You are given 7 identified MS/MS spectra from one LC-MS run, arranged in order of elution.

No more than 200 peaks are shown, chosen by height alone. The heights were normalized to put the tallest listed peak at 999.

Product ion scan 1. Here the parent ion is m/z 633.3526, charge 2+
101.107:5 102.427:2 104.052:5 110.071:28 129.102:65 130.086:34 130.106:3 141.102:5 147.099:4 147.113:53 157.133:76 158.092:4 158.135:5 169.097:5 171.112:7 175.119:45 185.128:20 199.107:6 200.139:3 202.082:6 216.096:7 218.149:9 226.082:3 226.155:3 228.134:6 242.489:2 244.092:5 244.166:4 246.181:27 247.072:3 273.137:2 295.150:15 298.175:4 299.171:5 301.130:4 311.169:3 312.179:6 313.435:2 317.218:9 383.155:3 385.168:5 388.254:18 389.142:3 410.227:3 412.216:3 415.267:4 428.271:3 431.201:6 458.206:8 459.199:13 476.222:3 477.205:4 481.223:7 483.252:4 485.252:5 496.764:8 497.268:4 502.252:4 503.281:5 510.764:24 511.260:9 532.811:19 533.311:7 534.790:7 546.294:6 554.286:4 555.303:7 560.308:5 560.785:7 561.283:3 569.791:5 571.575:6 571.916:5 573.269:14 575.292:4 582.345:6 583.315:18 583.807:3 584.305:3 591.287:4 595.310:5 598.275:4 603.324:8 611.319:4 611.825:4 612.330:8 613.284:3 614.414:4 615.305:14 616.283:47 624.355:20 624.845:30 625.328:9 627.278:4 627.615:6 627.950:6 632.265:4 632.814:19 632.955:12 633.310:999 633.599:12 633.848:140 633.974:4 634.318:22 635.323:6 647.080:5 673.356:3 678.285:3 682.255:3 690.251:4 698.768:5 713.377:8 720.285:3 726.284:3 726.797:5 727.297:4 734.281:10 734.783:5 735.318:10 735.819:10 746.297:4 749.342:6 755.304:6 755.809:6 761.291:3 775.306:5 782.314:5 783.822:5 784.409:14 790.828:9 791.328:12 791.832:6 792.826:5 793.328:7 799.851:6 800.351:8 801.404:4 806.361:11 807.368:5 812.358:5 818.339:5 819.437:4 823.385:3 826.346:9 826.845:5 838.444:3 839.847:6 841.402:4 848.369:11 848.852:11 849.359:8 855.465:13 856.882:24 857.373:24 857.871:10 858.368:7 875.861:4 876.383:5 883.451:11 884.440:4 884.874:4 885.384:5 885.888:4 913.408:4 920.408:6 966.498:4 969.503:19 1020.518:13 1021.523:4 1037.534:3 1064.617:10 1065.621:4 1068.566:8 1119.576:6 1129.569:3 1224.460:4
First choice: SNPTVREVHVK (almost certain, 99%)
Formula: C54H92N18O17
Mass error: +1.5 ppm
Protein's organism: Akkermansia muciniphila
Measured neutral mass: 1264.691 Da
Fragment ions: 129.102 y1-H2O, 147.113 y1, 130.086 y1-NH3, 624.845 parent-NH3 2+, 110.071 H immonium, 246.181 y2, 510.764 b9 2+, 624.355 parent-H2O 2+, 532.811 y9 2+, 583.315 internal PTVRE, 1020.518 b9, 855.465 a8, 883.451 b8, 1064.617 y9, 511.260 b9 2+ 13C, 533.311 y9 2+ 13C, 202.082 b2, 1119.576 b10, 101.107 K immonium, 502.252 b9-NH3 2+, 298.175 internal PTV, 1021.523 b9 13C, 1065.621 y9 13C, 383.155 b4-NH3, 412.216 internal NPTV, 130.106 y1-H2O 13C

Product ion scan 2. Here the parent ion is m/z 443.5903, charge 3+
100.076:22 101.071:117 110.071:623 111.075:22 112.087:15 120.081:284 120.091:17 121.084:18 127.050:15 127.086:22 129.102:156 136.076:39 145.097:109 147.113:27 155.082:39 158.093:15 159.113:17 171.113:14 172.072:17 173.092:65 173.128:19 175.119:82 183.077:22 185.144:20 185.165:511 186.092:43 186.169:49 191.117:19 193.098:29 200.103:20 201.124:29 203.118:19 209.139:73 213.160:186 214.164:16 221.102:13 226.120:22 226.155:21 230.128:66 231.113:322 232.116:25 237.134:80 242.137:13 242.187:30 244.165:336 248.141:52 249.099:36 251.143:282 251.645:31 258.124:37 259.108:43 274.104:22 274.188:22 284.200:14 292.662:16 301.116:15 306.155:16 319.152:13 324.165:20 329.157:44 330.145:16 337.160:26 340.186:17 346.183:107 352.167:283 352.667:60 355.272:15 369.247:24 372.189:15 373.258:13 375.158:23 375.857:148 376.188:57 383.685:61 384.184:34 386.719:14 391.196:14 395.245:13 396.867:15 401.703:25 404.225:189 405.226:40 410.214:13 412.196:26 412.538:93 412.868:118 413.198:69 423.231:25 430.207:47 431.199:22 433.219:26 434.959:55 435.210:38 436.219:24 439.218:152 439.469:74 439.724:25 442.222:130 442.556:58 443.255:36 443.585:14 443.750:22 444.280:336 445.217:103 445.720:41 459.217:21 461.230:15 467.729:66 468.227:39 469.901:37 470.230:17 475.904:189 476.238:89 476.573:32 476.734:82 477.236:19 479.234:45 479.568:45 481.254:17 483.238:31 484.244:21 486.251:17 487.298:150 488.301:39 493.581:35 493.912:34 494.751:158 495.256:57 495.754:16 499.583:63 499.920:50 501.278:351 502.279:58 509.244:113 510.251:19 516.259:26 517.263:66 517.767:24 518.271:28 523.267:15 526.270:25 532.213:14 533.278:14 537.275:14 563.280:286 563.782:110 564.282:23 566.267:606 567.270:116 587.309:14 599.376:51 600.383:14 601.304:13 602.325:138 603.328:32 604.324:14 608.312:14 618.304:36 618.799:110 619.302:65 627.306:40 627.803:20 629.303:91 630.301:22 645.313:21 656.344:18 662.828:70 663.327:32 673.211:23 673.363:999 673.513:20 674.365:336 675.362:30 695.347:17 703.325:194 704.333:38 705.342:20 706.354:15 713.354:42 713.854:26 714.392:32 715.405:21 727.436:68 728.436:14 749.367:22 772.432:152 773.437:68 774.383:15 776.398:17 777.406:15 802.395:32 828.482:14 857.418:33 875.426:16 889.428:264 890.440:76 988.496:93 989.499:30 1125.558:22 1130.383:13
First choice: IKIVTGDTPGTAR (highly likely, 90%)
Formula: C57H101N17O19
Mass error: +2.3 ppm
Protein's organism: Akkermansia muciniphila
Measured neutral mass: 1327.749 Da
Fragment ions: 501.278 y5, 251.143 y5 2+, 404.225 y4, 602.325 y6, 175.119 y1, 727.436 b7, 502.279 y5 13C, 479.234 y10-NH3 2+, 405.226 y4 13C, 857.418 y9-H2O, 603.328 y6 13C, 251.645 y5 2+ 13C, 242.187 b2, 875.426 y9, 292.662 y6-H2O 2+, 158.093 y1-NH3, 355.272 b3, 112.087 R-NH3 immonium, 728.436 b7 13C, 828.482 b8, 242.137 y5-H2O 2+
Probably co-isolated: QFATAQHVSVHGYNGR, charge 4, m/z 443.72; its peaks: 346.183 y3, 509.244 y4, 566.267 y5, 703.325 y6, 802.395 y7, 889.428 y8, 988.496 y9, 1125.558 y10

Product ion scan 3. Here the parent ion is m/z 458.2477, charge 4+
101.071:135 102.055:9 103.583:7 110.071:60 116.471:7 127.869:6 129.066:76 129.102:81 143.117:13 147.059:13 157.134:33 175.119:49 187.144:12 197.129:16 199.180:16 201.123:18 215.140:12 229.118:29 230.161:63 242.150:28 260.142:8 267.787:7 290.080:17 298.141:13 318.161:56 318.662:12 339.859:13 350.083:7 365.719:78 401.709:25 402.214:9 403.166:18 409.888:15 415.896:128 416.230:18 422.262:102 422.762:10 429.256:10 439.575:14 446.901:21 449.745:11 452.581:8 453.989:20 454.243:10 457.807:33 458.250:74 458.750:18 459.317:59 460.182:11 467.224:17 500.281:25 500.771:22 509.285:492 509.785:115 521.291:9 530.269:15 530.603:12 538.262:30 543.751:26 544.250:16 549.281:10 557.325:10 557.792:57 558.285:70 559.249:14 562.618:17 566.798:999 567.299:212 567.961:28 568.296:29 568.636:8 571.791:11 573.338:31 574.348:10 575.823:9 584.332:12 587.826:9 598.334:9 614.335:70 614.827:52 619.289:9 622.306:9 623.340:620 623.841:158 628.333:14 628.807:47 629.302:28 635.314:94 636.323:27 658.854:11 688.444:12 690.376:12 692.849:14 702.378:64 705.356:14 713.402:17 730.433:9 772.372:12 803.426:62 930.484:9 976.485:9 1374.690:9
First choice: KLGFKGLAENHPAYER (highly likely, 90%)
Formula: C83H128N24O23
Mass error: +1.8 ppm
Protein's organism: Akkermansia muciniphila
Measured neutral mass: 1828.962 Da
Fragment ions: 635.314 y5, 458.250 parent 4+, 110.071 H immonium, 318.161 y5 2+, 175.119 y1, 628.807 y11 2+, 538.262 y4, 568.296 y15 3+ 13C, 567.961 y15 3+, 636.323 y5 13C, 543.751 y9 2+, 453.989 parent-NH3 4+, 467.224 y3, 544.250 y9 2+ 13C, 530.269 y14 3+, 692.849 y12 2+, 318.662 y5 2+ 13C, 530.603 y14 3+ 13C, 772.372 y6, 454.243 parent-NH3 4+ 13C, 521.291 b10-NH3 2+, 102.055 E immonium, 598.334 b11 2+, 568.636 y15 3+ 13C2

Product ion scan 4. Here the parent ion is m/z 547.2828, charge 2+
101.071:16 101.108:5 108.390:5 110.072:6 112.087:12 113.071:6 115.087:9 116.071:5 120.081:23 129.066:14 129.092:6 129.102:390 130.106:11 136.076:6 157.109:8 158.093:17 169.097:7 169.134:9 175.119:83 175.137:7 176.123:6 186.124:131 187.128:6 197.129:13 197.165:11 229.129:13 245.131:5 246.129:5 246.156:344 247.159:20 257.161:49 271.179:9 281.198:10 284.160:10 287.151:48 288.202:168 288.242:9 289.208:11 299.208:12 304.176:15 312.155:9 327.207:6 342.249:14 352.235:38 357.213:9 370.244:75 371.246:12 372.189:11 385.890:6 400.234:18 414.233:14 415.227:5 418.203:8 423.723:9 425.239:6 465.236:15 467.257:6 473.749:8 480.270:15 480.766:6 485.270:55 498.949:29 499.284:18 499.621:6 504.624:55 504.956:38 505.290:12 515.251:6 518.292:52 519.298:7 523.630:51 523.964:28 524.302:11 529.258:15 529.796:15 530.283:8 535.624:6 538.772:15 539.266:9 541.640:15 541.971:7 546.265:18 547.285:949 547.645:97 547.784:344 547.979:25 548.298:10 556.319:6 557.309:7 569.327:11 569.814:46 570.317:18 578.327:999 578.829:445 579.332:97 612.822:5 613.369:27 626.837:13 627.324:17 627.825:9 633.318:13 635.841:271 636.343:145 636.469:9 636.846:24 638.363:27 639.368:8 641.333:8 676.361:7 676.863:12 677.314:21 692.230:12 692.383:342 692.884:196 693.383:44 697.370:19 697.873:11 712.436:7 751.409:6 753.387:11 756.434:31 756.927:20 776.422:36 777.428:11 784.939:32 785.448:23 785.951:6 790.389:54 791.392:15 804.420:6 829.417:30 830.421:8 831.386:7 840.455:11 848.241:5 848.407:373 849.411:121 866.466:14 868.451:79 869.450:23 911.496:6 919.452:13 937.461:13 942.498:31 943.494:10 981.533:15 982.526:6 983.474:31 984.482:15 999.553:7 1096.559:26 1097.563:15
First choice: FRLMQGDAR (almost certain, 99%)
Formula: C46H76N16O13S
Mass error: +1.1 ppm
Protein's organism: Akkermansia muciniphila
Measured neutral mass: 1092.551 Da
Fragment ions: 547.285 parent 2+, 848.407 b7, 246.156 y2, 547.784 parent 2+ 13C, 849.411 b7 13C, 175.119 y1, 790.389 y7, 287.151 b2-NH3, 120.081 F immonium, 247.159 y2 13C, 400.234 b3-NH3, 158.093 y1-NH3, 101.071 Q immonium, 791.392 y7 13C, 538.772 parent-NH3 2+, 465.236 y8-NH3 2+, 304.176 b2, 919.452 b8, 229.129 y2-NH3, 112.087 R-NH3 immonium, 473.749 y8 2+, 157.109 y1-H2O, 418.203 y4, 831.386 b7-NH3, 676.361 b5, 176.123 y1 13C
Probably co-isolated: AGKIDPVIGRDTEIR, charge 3, m/z 547.31; its peaks: 129.066 b2, 257.161 b3, 288.202 y2, 370.244 b4, 485.270 b5, 518.292 y4, 633.318 y5

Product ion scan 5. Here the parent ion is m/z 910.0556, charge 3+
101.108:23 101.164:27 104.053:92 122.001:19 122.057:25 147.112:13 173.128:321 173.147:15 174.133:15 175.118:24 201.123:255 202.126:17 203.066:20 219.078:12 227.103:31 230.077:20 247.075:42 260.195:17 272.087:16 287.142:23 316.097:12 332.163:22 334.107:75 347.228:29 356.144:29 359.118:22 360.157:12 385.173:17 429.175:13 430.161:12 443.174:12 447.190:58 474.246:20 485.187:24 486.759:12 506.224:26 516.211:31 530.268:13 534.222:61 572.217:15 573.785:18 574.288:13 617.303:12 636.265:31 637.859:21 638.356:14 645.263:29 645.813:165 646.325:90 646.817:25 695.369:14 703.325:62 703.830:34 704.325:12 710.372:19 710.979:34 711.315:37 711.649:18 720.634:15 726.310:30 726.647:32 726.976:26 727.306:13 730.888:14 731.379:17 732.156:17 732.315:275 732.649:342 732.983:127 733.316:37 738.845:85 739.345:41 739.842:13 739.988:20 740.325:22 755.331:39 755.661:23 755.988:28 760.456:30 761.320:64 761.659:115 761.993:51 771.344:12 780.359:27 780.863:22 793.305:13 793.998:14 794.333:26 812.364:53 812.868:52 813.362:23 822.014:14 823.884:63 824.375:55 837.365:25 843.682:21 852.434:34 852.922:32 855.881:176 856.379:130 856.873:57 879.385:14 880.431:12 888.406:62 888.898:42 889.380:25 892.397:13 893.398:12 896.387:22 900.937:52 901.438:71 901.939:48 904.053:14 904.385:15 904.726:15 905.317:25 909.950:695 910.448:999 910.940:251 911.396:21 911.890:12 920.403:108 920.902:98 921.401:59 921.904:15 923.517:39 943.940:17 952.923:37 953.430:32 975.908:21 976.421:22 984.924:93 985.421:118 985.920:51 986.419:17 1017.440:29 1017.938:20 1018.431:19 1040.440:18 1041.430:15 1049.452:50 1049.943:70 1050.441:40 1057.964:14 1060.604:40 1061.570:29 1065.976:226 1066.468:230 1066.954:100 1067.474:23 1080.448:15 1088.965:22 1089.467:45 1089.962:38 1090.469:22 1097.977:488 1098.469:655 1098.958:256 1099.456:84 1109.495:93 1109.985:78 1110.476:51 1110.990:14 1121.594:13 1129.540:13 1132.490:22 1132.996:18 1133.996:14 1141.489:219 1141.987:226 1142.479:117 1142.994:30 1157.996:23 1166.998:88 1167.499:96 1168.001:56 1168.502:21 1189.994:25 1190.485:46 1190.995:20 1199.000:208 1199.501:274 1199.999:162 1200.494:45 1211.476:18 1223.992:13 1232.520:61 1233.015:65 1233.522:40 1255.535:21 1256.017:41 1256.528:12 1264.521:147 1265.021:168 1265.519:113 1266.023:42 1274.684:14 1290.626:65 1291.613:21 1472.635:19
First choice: SLMDSPEEESM[Oxidation]ADGSSSSSAPRPAMR (almost certain, 99%)
Formula: C106H174N32O46S3
Mass error: +1.0 ppm
Protein's organism: Akkermansia muciniphila
Measured neutral mass: 2727.145 Da
Fragment ions: 1097.977 y21 2+, 173.128 a2, 1199.501 y23 2+ 13C, 201.123 b2, 1066.468 y21-CH4SO 2+ 13C, 1065.976 y21-CH4SO 2+, 1141.987 y22 2+ 13C, 1141.489 y22 2+, 1199.000 y23 2+, 855.881 y17 2+, 1265.021 y24 2+ 13C, 645.813 y13 2+, 1199.999 y23 2+ 13C2, 1264.521 y24 2+, 856.379 y17 2+ 13C, 985.421 y19 2+ 13C, 1142.479 y22 2+ 13C2, 1265.519 y24 2+ 13C2, 920.403 y18 2+, 920.902 y18 2+ 13C, 1167.499 y23-CH4SO 2+ 13C, 984.924 y19 2+, 104.053 M immonium, 1166.998 y23-CH4SO 2+, 738.845 y15 2+, 334.107 internal MDS, 1233.015 y24-CH4SO 2+ 13C, 1290.626 y13, 823.884 y17-CH4SO 2+, 888.406 y18-CH4SO 2+, 703.325 y14 2+, 1232.520 y24-CH4SO 2+, 534.222 b5, 921.401 y18 2+ 13C2, 447.190 b4, 856.873 y17 2+ 13C2, 1168.001 y23-CH4SO 2+ 13C2, 812.364 y16 2+, 812.868 y16 2+ 13C, 985.920 y19 2+ 13C2, 1049.452 y20 2+, 1190.485 y23-NH3 2+, 1089.467 y21-NH3 2+, 1200.494 y23 2+ 13C3, 247.075 internal MD, 1266.023 y24 2+ 13C3, 1256.017 y24-NH3 2+, 739.345 y15 2+ 13C, 1233.522 y24-CH4SO 2+ 13C2, 1089.962 y21-NH3 2+ 13C, 952.923 y19-CH4SO 2+, 703.830 y14 2+ 13C, 953.430 y19-CH4SO 2+ 13C, 227.103 internal PE, 516.211 b5-H2O, 356.144 internal PEE, 1017.440 y20-CH4SO 2+, 506.224 a5, 1189.994 y23-H2O 2+, 485.187 internal PEEE, 175.118 y1, 813.362 y16 2+ 13C2, 332.163 b3, 1088.965 y21-H2O 2+, 1090.469 y21-NH3 2+ 13C2, 1132.490 y22-H2O 2+, 975.908 y19-H2O 2+, 1168.502 y23-CH4SO 2+ 13C3, 1190.995 y23-NH3 2+ 13C, 474.246 y4, 203.066 internal DS, 1017.938 y20-CH4SO 2+ 13C, 1018.431 y20-CH4SO 2+ 13C2, 710.372 y6-NH3, 573.785 y11 2+, 1040.440 y20-H2O 2+, 1132.996 y22-H2O 2+ 13C, 202.126 b2 13C, 986.419 y19 2+ 13C3, 921.904 y18 2+ 13C3, 904.726 parent-H2O 3+ 13C2, 904.385 parent-H2O 3+ 13C, 572.217 internal PEEES, 174.133 a2 13C, 904.053 parent-H2O 3+, 574.288 y11 2+ 13C, 429.175 b4-H2O, 739.842 y15 2+ 13C2, 1129.540 y11-NH3, 530.268 y10 2+, 704.325 y14 2+ 13C2, 1256.528 y24-NH3 2+ 13C, 219.078 internal M[Oxidation]A, 360.157 internal LMD, 486.759 y9 2+, 443.174 internal SPEE, 617.303 y12 2+, 316.097 internal MDS-H2O

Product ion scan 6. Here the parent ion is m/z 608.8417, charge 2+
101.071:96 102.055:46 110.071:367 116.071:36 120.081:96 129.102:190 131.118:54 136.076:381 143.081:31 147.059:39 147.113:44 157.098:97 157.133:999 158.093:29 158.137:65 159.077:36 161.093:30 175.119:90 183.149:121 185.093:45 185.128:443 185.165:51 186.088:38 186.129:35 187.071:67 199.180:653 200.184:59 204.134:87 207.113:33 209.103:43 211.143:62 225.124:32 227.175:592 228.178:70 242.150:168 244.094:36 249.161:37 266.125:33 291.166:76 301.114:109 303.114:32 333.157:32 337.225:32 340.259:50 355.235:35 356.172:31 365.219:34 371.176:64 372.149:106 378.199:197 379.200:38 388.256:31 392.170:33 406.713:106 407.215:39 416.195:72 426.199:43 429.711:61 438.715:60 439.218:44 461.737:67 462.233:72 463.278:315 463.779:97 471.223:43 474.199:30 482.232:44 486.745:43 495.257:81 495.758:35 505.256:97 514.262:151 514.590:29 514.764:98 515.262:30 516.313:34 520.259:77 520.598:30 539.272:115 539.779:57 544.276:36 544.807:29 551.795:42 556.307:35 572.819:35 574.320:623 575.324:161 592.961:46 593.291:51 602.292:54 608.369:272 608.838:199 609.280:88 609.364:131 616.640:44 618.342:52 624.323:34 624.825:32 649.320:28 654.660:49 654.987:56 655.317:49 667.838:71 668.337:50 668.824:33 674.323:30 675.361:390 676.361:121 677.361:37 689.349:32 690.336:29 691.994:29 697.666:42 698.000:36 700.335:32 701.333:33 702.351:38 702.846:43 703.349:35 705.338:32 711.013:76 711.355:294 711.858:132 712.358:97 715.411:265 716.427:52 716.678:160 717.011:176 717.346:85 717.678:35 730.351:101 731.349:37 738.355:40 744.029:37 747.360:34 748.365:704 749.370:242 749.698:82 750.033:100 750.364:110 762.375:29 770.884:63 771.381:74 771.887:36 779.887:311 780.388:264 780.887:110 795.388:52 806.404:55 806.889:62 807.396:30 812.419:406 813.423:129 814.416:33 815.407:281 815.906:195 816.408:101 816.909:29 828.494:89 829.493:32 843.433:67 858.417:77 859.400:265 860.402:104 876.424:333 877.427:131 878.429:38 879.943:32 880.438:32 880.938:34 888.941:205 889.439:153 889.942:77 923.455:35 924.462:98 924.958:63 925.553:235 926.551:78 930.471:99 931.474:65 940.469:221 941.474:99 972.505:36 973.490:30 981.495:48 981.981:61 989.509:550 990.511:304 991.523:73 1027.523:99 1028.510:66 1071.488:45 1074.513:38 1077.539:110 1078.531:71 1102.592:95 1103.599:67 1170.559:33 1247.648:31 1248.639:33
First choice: AGYPIAQQALGK (highly likely, 90%)
Formula: C55H89N15O16
Mass error: +6.3 ppm
Protein's organism: Akkermansia muciniphila
Measured neutral mass: 1215.669 Da
Fragment ions: 136.076 Y immonium, 463.278 y9 2+, 715.411 y7, 925.553 y9, 608.838 parent 2+, 129.102 y1-H2O, 463.779 y9 2+ 13C, 101.071 a2, 828.494 y8, 204.134 y2, 926.551 y9 13C, 371.176 b4-H2O, 147.113 y1, 516.313 y5, 829.493 y8 13C, 388.256 y4, 544.807 y10 2+
Probably co-isolated: AIVGENAFAHSSGIHQHGILNCR, charge 4, m/z 608.56; its peaks: 175.119 y1, 185.128 b2, 392.170 y3, 505.256 y4, 618.342 y5, 675.361 y6, 812.419 y7, 1077.539 y9, 1247.648 y11

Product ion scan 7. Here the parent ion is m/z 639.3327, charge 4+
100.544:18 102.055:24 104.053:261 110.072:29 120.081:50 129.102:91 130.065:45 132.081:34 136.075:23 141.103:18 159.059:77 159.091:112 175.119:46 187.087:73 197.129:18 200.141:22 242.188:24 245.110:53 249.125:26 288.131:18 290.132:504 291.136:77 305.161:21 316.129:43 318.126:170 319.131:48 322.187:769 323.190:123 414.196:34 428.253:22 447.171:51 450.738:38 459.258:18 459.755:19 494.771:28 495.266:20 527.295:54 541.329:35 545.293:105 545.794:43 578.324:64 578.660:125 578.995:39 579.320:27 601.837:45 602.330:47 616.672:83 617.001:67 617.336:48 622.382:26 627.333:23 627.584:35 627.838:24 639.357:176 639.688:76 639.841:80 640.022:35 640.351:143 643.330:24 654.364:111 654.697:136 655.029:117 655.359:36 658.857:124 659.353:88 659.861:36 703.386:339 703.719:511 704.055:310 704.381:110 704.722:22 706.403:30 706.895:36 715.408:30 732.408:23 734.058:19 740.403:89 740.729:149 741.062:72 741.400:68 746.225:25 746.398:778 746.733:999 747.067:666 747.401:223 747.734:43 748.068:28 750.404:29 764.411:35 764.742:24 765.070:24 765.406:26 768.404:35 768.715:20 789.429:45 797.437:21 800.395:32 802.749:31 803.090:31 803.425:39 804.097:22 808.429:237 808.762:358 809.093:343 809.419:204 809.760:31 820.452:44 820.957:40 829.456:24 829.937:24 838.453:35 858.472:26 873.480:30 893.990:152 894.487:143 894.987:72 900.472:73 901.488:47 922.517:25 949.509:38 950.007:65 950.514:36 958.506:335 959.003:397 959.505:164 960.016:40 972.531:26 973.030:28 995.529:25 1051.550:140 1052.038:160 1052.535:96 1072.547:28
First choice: MWEFLDRFINITAPNIRDFR (almost certain, 99%)
Formula: C118H176N32O30S
Mass error: +2.6 ppm
Protein's organism: Akkermansia muciniphila
Measured neutral mass: 2553.302 Da
Fragment ions: 746.733 y18 3+ 13C, 746.398 y18 3+, 322.187 y2, 747.067 y18 3+ 13C2, 703.719 y17 3+ 13C, 290.132 a2, 808.762 y19 3+ 13C, 809.093 y19 3+ 13C2, 703.386 y17 3+, 704.055 y17 3+ 13C2, 104.053 M immonium, 808.429 y19 3+, 747.401 y18 3+ 13C3, 318.126 b2, 654.697 y16 3+ 13C, 578.660 y14 3+ 13C, 658.857 y11 2+, 323.190 y2 13C, 655.029 y16 3+ 13C2, 159.091 W immonium, 654.364 y16 3+, 545.293 y9 2+, 659.353 y11 2+ 13C, 616.672 y15 3+, 291.136 a2 13C, 900.472 y7-NH3, 617.001 y15 3+ 13C, 578.324 y14 3+, 447.171 b3, 120.081 F immonium, 617.336 y15 3+ 13C2, 319.131 b2 13C, 175.119 y1, 601.837 y10 2+, 820.452 y6, 316.129 internal WE, 545.794 y9 2+ 13C, 578.995 y14 3+ 13C2, 450.738 y7-NH3 2+, 655.359 y16 3+ 13C3, 706.895 y12-NH3 2+, 706.403 y5, 715.408 y12 2+, 1072.547 y9-NH3, 494.771 y8 2+, 973.030 y16-NH3 2+ 13C, 972.531 y16-NH3 2+, 858.472 y14-NH3 2+, 102.055 E immonium, 305.161 y2-NH3, 459.755 y7 2+ 13C, 459.258 y7 2+

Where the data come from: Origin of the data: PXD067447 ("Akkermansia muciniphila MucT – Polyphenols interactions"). Sampled organism(s): Akkermansia muciniphila ATCC BAA-835. The sample: strain: MucT (ATCC BAA-835); material: cells; medium: basal medium; treatment: vehicle control; time: 12 h. Enzyme used for proteolysis: trypsin. Fragmentation: HCD; instrument: Orbitrap Exploris 480.